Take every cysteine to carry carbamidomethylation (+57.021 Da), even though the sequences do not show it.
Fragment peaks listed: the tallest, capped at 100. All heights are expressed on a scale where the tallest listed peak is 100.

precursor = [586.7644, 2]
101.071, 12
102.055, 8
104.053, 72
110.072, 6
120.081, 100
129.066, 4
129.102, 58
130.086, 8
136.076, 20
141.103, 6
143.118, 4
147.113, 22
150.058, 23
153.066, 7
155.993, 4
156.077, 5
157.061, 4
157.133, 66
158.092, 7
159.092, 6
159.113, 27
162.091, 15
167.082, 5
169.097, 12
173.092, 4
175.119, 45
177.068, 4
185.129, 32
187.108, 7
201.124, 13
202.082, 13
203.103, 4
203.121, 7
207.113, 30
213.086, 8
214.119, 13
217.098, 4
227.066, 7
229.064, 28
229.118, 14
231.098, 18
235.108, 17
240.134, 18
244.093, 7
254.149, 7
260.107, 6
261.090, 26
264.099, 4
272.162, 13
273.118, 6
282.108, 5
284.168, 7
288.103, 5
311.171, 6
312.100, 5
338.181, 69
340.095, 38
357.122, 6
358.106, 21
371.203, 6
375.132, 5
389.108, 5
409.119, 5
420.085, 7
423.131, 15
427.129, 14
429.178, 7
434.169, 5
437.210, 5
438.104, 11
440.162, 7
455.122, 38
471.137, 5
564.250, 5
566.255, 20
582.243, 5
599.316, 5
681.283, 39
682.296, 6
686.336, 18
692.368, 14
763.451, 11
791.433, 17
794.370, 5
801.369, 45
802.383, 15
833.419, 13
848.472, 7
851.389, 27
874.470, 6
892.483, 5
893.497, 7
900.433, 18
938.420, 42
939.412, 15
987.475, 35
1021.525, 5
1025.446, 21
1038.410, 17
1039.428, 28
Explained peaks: 102.055 (immonium E), 120.081 (immonium F), 158.092 (y1-NH3), 175.119 (y1), 207.113 (a2), 217.098 (b2-H2O), 235.108 (b2), 273.118 (y2-NH3), 437.210 (y3), 566.255 (y4), 681.283 (y5), 794.370 (y6), 851.389 (y7), 938.420 (y8), 1025.446 (y9)
Assignment: FSSGIDEFDR 99%
Modifications: none; Monoisotopic mass: 1171.5146 Da; Explained intensity: 23%; Neutral mass: 1171.514 Da; Order taken from the database: F8-D9

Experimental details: Proteolytic enzyme: trypsin. Run on Q Exactive HF, fragmented with HCD.